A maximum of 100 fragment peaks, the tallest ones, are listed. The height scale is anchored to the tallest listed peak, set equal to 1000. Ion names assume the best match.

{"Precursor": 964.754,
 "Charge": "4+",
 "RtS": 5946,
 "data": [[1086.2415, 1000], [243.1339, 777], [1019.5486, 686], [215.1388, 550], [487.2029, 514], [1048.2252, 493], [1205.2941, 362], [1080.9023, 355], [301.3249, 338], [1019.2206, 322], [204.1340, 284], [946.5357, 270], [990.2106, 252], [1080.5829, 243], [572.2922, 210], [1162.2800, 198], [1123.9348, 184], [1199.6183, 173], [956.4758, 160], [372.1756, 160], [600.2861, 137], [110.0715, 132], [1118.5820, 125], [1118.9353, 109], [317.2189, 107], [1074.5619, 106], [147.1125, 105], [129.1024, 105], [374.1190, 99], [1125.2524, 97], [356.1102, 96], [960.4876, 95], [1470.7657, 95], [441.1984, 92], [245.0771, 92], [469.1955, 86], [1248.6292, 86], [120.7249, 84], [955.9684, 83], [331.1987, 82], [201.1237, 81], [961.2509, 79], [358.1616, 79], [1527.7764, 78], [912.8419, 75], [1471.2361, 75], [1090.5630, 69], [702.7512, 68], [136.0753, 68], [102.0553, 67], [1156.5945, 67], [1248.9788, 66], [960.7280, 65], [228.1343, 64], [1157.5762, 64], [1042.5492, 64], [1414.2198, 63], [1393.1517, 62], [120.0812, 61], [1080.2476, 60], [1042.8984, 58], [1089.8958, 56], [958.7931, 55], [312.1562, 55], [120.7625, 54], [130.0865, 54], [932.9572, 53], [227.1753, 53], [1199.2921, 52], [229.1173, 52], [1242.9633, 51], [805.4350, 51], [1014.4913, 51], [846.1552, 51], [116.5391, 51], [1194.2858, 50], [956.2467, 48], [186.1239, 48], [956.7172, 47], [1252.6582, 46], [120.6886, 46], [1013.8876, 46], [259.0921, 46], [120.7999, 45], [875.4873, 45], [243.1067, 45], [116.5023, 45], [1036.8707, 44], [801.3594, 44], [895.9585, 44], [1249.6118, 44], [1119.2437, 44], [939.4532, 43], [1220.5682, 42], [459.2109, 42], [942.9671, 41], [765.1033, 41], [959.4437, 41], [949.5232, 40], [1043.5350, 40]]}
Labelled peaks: immonium E 102.0553 | y1-H2O 129.1024 | y1-NH3 130.0865 | y1 147.1125 | y2-H2O 186.1239 | int(VT) 201.1237 | y2 204.1340 | a2 215.1388 | int(LI) 227.1753 | int(IN) 228.1343 | int(DI) 229.1173 | b2 243.1339 | int(ED) 245.0771 | int(EE) 259.0921 | y3 317.2189 | int(EED-H2O) 356.1102 | int(EDI) 358.1616 | b3 372.1756 | int(EED) 374.1190 | a4 459.2109 | b4-H2O 469.1955 | b4 487.2029 | a5 572.2922 | b5 600.2861 | b7 801.3594 | y27^3 912.8419 | y29^3 990.2106 | y30^3 1019.2206 | y30^3 M+1 1019.5486 | y31^3 1048.2252 | y11 1074.5619 | y32^3 1086.2415 | y33^3 1123.9348 | y12-NH3 1156.5945 | y34^3 1162.2800 | y35^3 1205.2941
Rank 1: LEEDINSSMTNSTAASRPPVTLRLVVPATQCGSLIGK (90%)
Monoisotopic mass: 3854.9870 Da; Intensity explained: 60%; Bond coverage: 12 of 36; Protein match: Poly(rC)-binding protein 1 (Pcbp1, P60335); Taxon: Mus musculus; Precursor neutral mass: 3854.987 Da; Residues the ladder does not order: L1-E2, M9-T10, N11-V26, P27-L34

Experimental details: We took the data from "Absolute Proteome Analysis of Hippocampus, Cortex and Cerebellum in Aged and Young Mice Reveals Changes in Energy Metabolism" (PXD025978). Organism(s): Mus musculus. Experimental condition: strain: C57BL/10J; extract: SDS lysate, MED FASP LysC and trypsin digest. Proteins were cut into peptides with trypsin. Instrument: Q Exactive HF, HCD.